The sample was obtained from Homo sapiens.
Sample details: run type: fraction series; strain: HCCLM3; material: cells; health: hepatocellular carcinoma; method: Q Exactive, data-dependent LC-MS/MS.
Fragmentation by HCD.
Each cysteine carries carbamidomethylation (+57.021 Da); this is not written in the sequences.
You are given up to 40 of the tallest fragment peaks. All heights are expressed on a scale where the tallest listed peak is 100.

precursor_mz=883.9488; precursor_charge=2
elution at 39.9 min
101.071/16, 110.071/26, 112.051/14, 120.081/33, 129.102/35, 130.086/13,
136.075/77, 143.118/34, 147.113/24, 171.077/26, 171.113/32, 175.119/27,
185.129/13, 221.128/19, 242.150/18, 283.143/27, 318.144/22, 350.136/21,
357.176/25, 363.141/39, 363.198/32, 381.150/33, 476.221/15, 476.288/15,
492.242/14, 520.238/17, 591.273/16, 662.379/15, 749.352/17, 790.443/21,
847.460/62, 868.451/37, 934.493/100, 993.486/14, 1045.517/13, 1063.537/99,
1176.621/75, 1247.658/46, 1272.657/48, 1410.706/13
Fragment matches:
  175.119 y1
  363.198 y3
  662.379 y6
  790.443 y8
  847.460 y9
  934.493 y10
  1063.537 y11
  1176.621 y12
  1247.658 y13
  1410.706 y14
  171.113 b2
  242.150 b3
  357.176 b4
  520.238 b5
  591.273 b6
  1045.517 y11-H2O
  143.118 a2
  492.242 a5
  185.129 int(LA)
  350.136 int(ADY)
  136.075 imm Y
Best match: GLADYALESGGASVISTR
Certainty: 0.99
Theoretical neutral mass: 1765.8846 Da
Error: -0.9 ppm
Matched intensity: 62%
Protein match: SUN domain-containing protein 2 (SUN2, Q9UH99)
Taxon: Homo sapiens
Measured neutral mass: 1765.883 Da